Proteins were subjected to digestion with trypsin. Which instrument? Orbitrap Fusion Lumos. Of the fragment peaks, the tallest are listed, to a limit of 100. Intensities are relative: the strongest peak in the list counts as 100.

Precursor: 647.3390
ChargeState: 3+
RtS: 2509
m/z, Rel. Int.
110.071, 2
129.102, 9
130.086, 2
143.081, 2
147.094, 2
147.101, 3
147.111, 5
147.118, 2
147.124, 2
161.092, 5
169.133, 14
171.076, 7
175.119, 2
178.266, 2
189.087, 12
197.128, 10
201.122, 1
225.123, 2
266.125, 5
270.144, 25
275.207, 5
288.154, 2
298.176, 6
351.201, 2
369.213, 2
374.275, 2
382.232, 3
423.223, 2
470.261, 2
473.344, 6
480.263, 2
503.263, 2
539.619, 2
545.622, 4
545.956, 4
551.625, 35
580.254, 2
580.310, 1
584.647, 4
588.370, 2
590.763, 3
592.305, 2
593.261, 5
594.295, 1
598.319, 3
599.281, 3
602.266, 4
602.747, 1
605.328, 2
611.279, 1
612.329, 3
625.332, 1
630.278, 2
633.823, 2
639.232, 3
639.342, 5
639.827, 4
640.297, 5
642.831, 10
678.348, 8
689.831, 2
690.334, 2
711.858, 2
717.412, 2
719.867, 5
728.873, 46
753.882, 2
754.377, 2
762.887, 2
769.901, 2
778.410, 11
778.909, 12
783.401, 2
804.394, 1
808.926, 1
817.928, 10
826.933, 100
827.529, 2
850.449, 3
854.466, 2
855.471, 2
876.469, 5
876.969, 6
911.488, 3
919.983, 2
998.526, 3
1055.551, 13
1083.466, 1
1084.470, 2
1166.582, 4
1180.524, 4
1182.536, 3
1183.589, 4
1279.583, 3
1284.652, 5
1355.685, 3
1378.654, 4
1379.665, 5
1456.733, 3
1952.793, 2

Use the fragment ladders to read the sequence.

Precursor m/z 647.3390 at 3+ works out to 1938.995 Da neutral mass.

y ions, from the C-terminus, starting at water plus a proton (19.018):
y1 147.111: +128.093 = K
y2 275.207: +128.096 = K
y3 374.275: +99.068 = V
y4 473.344: +99.069 = V
y5 588.370: +115.026 = D
y6 717.412: +129.042 = E
y7 854.466: +137.054 = H
y8 911.488: +57.022 = G
y9 998.526: +87.038 = S
y10 1055.551: +57.025 = G
y12 1284.652: +229.101 = perhaps Q + T (order unknown)
y13 1355.685: +71.033 = A
y14 1456.733: +101.048 = T
The last y ion falls 483.27 short of MH+, which corresponds to a gap, left open

In the b series, reading runs from the N-terminus and begins at a proton (1.007):
b2 189.087: +188.080 = perhaps G + M, or S + T (order unknown)
b3 288.154: +99.067 = V

Across the two ladders, b 288.154 to the complement of y 1456.733: 196.12 = perhaps P + V (order unknown)

Combined: [gap 188.080]V[gap 196.12]TA[gap 229.101]GSGHEDVVKK. These steps give only the mass of each gap.

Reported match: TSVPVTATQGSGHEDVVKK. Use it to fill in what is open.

TS accounts for the 188.080 gap (calc. 188.080).
PV accounts for the 196.12 gap (calc. 196.121).
TQ accounts for the 229.101 gap (calc. 229.106).
Calculated mass 1939.001 Da; observed 1938.995 Da.

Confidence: confident, 99%
Peak identities: y16(2+) 826.933 | y14(2+) 728.873 | y16(3+) 551.625 | b3-H2O 270.144 | int. VP-CO 169.133 | y10 1055.551 | y15(2+) isotope 778.909 | b2 189.087 | y15(2+) 778.410 | y16-H2O(2+) 817.928 | int. VP 197.128 | y12(2+) 642.831 | y1-H2O 129.102 | y13(2+) 678.348 | b2-H2O 171.076 | y17(2+) isotope 876.969 | int. PVT 298.176 | y4 473.344 | y2 275.207 | a2 161.092 | y1 147.111 | y17(2+) 876.469 | y14-H2O(2+) 719.867 | y12 1284.652 | y11-NH3 1166.582 | y17(3+) 584.647 | y13 1355.685 | y8 911.488 | int. PVTATQ 598.319 | y14 1456.733 | y9 998.526 | y6 717.412 | y1-NH3 130.086 | b3 288.154 | int. PVTAT 470.261 | int. PVTA 369.213 | y15-NH3(2+) 769.901 | H immonium 110.071 | y18(2+) 919.983 | y5 588.370 | y3 374.275 | y11(2+) 592.305 | y7 854.466 | y12-H2O(2+) 633.823 | int. VT 201.122